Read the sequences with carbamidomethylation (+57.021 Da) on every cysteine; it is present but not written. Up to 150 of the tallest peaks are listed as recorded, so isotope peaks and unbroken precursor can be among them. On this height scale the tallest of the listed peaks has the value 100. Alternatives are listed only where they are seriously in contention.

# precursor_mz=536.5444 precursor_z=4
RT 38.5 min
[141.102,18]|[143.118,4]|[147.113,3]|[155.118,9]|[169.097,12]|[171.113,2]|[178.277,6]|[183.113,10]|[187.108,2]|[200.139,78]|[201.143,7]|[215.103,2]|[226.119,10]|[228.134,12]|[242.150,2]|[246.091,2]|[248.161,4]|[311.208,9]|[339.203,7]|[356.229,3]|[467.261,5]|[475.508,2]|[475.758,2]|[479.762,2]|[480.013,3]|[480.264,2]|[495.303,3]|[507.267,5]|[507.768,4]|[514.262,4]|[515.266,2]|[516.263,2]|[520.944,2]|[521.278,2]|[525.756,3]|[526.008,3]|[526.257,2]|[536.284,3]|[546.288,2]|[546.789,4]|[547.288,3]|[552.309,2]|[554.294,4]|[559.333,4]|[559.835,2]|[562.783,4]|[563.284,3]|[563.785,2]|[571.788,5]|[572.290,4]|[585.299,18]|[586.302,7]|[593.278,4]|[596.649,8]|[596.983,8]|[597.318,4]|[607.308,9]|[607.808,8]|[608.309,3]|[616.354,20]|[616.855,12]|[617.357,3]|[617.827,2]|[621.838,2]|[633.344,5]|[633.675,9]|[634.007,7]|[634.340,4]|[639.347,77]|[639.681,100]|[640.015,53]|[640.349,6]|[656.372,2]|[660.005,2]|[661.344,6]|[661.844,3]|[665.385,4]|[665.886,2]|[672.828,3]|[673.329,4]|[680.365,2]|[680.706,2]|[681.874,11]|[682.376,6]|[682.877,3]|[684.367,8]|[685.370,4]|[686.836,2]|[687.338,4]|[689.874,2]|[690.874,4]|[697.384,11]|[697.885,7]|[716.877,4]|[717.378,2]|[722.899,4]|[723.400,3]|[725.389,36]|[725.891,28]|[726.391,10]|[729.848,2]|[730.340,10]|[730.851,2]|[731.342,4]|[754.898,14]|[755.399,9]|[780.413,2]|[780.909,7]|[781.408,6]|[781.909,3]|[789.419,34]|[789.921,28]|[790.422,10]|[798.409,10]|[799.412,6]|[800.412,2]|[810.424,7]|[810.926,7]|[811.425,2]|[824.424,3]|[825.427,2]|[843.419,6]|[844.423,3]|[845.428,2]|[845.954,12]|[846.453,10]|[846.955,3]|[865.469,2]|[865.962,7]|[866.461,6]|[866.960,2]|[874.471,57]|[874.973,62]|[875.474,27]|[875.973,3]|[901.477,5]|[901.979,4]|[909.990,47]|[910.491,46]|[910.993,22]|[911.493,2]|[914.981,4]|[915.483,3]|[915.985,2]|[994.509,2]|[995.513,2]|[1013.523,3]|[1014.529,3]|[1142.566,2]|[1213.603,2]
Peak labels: [(147.11, "y1"), (183.11, "y3^2"), (495.30, "y8^2"), (559.33, "y9^2"), (616.35, "y10^2"), (681.87, "y11^2"), (725.39, "y12^2"), (789.42, "y13^2"), (845.95, "y14^2"), (874.47, "y15^2"), (909.99, "y16^2"), (639.35, "y17^3"), (479.76, "y17^4"), (228.13, "b2"), (716.88, "y12-17^2"), (780.41, "y13-18^2"), (780.91, "y13-17^2"), (865.47, "y15-18^2"), (865.96, "y15-17^2"), (901.48, "y16-17^2"), (200.14, "a2"), (141.10, "int PA-28"), (143.12, "int GL-28"), (169.10, "int PA"), (171.11, "int GL"), (226.12, "int PAG"), (242.15, "int LQ"), (246.09, "int MN"), (339.20, "int IPAG"), (467.26, "int PAGLQ"), (554.29, "int PAGLQS"), (201.14, "a2 13C"), (480.01, "y17^4 13C"), (480.26, "y17^4 13C2"), (559.84, "y9^2 13C"), (616.86, "y10^2 13C"), (617.36, "y10^2 13C2"), (639.68, "y17^3 13C"), (640.02, "y17^3 13C2"), (640.35, "y17^3 13C3"), (682.38, "y11^2 13C"), (682.88, "y11^2 13C2"), (717.38, "y12-17^2 13C"), (725.89, "y12^2 13C"), (726.39, "y12^2 13C2"), (781.41, "y13-17^2 13C"), (781.91, "y13-17^2 13C2"), (789.92, "y13^2 13C"), (790.42, "y13^2 13C2"), (846.45, "y14^2 13C"), (846.96, "y14^2 13C2"), (866.46, "y15-17^2 13C"), (866.96, "y15-17^2 13C2"), (874.97, "y15^2 13C"), (875.47, "y15^2 13C2"), (875.97, "y15^2 13C3"), (901.98, "y16-17^2 13C"), (910.49, "y16^2 13C"), (910.99, "y16^2 13C2"), (911.49, "y16^2 13C3")]
Hits:
1. NIPAGLQSMNQALQRRFAK: 99%
Molecular formula: C92H155N31O26S | Precursor mass error: +0.2 ppm | Intensity explained: 71% | Bond coverage: 12 of 18 | Observed mass: 2142.148 Da | Residues whose order the peaks leave open: N1-I2, A12-R16, F17-A18

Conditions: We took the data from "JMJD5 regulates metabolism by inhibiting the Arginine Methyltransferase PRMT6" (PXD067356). Species in the dataset: Homo sapiens and Mus musculus. The digest was prepared with trypsin. Tandem mass spectra were obtained on Orbitrap Fusion Lumos by means of HCD fragmentation.